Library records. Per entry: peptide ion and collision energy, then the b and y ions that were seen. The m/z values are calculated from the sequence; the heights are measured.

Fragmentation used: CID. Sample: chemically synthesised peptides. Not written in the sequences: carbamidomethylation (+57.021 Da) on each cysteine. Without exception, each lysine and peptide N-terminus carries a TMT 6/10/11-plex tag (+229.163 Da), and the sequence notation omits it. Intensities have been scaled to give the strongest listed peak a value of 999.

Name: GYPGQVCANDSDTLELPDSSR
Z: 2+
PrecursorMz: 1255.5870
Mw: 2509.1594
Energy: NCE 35
mz: [450.255, 561.263, 604.329, 674.347, 732.388, 803.389, 831.456, 916.473, 991.487, 1017.521, 1030.963, 1062.524, 1112.495, 1132.548, 1176.567, 1219.580, 1291.594, 1334.607, 1378.626, 1448.650, 1493.653, 1519.687, 1679.718, 1707.785, 1778.786, 1836.827, 1949.911]
h: [250, 250, 42, 458, 250, 250, 250, 83, 166, 999, 166, 125, 42, 42, 125, 958, 833, 125, 42, 83, 583, 125, 250, 83, 83, 250, 250]
label: ["b2", "y5", "b4", "y6", "b5", "y7", "b6", "y8", "b7", "y9", "y19^2", "b8", "y20^2", "y10", "b9", "y11", "b10", "y12", "b11", "y13", "b12", "y14", "y15", "b14", "y16", "b15", "b16"]

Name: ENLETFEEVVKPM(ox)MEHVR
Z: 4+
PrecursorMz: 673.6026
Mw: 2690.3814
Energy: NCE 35
mz: [224.448, 274.187, 359.213, 409.686, 411.246, 424.897, 458.212, 473.256, 490.942, 533.956, 540.289, 576.971, 586.340, 625.993, 636.841, 659.676, 686.376, 702.690, 715.382, 735.910, 740.385, 778.399, 800.431, 806.741, 816.430, 818.365, 839.764, 864.952, 888.993, 915.418, 937.519, 938.487, 963.498, 989.010, 1011.037, 1053.532, 1076.557, 1092.541, 1110.074, 1141.078, 1221.584, 1320.652]
h: [10, 20, 80, 50, 50, 80, 450, 919, 40, 160, 50, 140, 430, 270, 400, 400, 719, 40, 509, 559, 40, 70, 669, 100, 559, 130, 30, 519, 400, 999, 140, 250, 340, 90, 10, 10, 50, 90, 10, 10, 110, 10]
label: ["y5^3", "y2", "b1", "y6^2", "y3", "y8^3", "y7^2", "b2", "y10^3", "y11^3", "y4", "y12^3", "b3", "y13^3", "y8^2", "y14^3", "y9^2", "y15^3", "b4", "y10^2", "y16^3", "y17^3", "y11^2", "b16^3", "b5", "y6", "b17^3", "y12^2", "b11^2", "y7", "b12^2", "y13^2", "b6", "y14^2", "b13^2", "y15^2", "b14^2", "b7", "y16^2", "b15^2", "b8", "b9"]

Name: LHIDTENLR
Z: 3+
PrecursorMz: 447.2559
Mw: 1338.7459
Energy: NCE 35
mz: [175.119, 201.627, 240.660, 288.203, 297.202, 316.672, 343.254, 354.716, 402.246, 405.240, 430.727, 469.761, 480.313, 499.257, 526.782, 531.289, 583.324, 593.397, 632.336, 708.424, 747.363, 860.447]
h: [30, 20, 170, 20, 120, 20, 100, 949, 120, 80, 130, 60, 999, 10, 50, 140, 20, 40, 460, 20, 490, 30]
label: ["y1", "y3^2", "b2^2", "y2", "b3^2", "y5^2", "b1", "b4^2", "y3", "b5^2", "y7^2", "b6^2", "b2", "y8^2", "b7^2", "y4", "b8^2", "b3", "y5", "b4", "y6", "y7"]

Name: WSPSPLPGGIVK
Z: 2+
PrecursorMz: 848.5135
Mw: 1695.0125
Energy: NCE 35
mz: [376.276, 400.266, 416.250, 475.344, 503.282, 505.334, 588.428, 597.376, 600.334, 640.892, 645.450, 687.366, 702.471, 784.419, 799.524, 897.503, 912.608, 1009.661, 1051.577, 1096.693, 1108.599, 1193.745, 1221.683, 1280.778, 1320.751]
h: [260, 60, 340, 280, 579, 20, 50, 40, 10, 80, 70, 270, 60, 10, 999, 480, 30, 330, 30, 90, 40, 769, 110, 310, 190]
label: ["y1", "y6^2", "b1", "y2", "b2", "y8^2", "y3", "y10^2", "b3", "y11^2", "y4", "b4", "y5", "b5", "y6", "b6", "y7", "y8", "b8", "y9", "b9", "y10", "b10", "y11", "b11"]